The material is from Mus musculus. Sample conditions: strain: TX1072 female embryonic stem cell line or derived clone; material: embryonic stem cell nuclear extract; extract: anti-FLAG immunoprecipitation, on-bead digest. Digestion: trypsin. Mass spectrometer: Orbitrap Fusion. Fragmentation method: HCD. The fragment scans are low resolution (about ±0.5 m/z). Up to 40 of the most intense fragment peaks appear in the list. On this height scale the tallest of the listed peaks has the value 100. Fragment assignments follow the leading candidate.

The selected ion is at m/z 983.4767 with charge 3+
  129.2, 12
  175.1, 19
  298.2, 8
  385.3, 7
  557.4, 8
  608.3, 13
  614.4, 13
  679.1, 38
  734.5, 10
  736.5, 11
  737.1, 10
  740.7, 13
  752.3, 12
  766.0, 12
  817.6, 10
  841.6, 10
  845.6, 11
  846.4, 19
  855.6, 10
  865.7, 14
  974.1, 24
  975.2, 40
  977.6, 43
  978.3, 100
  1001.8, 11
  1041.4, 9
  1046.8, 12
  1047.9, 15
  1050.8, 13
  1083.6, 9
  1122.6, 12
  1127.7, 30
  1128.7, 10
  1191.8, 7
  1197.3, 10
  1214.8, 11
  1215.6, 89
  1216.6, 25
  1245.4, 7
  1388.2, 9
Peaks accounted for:
y1 +R	175.1
y11^2	614.4
y12^2 +E	679.1
y13^2 +D	736.5
y17^2	975.2
y19^2 +ES	1083.6
y20^3 +E	766.0
b5	557.4
b19^2	1046.8
b23^3	855.6
y6-17	752.3
b3-17	298.2
a1	129.2
prec-18^3	977.6
Leading candidate: RASNKPEESSVYEDENSVASMPRPLR
Conf.: 90%
Precursor mass error: -0.4 ppm
Share of listed intensity explained: 33%
Protein: Protein Shroom4 (Shroom4, Q1W617)
Organism: Mus musculus
Precursor neutral mass: 2947.408 Da